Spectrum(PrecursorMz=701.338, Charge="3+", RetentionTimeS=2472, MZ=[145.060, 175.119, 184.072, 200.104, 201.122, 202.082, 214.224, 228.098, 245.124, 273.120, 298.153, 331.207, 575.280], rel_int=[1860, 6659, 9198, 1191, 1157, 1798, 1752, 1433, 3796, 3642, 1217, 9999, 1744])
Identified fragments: 175.119 is y1 +R, 331.207 is y3 +GV, 575.280 is y5 +ED, 145.060 is b2 +GS, 202.082 is b3 +G, 273.120 is b4 +A, 184.072 is b3-H2O, 245.124 is a4, 200.104 is int(GAA), 201.122 is int(SL)
First choice: GSGAASLQGMAPVREDEDGVR
Reliability: probable, 90%
Elemental formula: C84H140N28O33S
Observed mass: 2100.992 Da

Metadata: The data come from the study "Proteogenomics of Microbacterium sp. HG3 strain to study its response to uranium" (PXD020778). In terms of species, the sample is from Microbacterium sp. The peptides come from proteins digested with trypsin. What were the spectra measured on? Q Exactive HF.